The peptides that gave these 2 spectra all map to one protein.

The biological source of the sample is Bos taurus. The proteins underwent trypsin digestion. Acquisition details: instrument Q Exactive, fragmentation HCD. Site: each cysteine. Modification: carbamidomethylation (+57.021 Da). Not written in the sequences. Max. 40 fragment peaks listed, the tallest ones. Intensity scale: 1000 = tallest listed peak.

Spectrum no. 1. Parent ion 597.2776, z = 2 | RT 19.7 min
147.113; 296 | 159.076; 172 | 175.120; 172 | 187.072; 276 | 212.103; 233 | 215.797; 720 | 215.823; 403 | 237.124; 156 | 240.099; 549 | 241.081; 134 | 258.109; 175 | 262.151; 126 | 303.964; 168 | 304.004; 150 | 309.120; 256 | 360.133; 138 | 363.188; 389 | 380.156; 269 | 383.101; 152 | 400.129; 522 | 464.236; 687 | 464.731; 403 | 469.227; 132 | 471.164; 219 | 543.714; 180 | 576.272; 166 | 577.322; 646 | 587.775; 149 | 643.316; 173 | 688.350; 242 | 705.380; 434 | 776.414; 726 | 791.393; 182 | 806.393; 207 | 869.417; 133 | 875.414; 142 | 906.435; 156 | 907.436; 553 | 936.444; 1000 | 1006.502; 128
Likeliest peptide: EQCAQLTSEK, almost certain, 99%
Interpreted peaks:
- y1, 147.113
- y3, 363.188
- y4, 464.236
- y5, 577.322
- y6, 705.380
- y7, 776.414
- y8, 936.444
- b2, 258.109
- y6-NH3, 688.350
- b2-H2O, 240.099
- b2-NH3, 241.081
- b3-H2O, 400.129
- b4-H2O, 471.164
- internal QCA, 360.133

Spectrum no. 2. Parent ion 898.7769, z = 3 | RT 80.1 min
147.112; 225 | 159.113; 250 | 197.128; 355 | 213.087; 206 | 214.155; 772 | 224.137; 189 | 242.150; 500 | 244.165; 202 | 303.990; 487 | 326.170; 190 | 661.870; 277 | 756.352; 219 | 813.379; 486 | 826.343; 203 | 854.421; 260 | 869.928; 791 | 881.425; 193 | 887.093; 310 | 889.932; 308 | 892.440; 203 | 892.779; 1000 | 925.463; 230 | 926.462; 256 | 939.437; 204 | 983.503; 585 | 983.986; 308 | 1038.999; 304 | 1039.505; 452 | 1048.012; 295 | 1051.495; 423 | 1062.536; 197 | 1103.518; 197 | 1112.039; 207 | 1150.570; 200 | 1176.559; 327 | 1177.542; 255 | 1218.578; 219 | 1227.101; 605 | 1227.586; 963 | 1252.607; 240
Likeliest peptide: QLTEEQNILNSSFQHAAHQLEEK, almost certain, 99%
Interpreted peaks:
- y1, 147.112
- y7, 854.421
- y8, 925.463
- y9, 1062.536
- y13++, 756.352
- y14++, 813.379
- y15++, 869.928
- y16++, 926.462
- y17++, 983.503
- y19++, 1112.039
- y20++, 1176.559
- y21++, 1227.101
- b2, 242.150
- y18-NH3++, 1038.999
- y19-NH3++, 1103.518
- y21-NH3++, 1218.578
- b2-H2O, 224.137
- b3-NH3, 326.170
- b7-NH3, 826.343
- b8-NH3, 939.437
- b11-H2O, 1252.607
- a2, 214.155
- parent-H2O+++, 892.779
- y18-NH3++ iso1, 1039.505

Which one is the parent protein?
Golgin A4 (GOLGA4, A0A3Q1N365).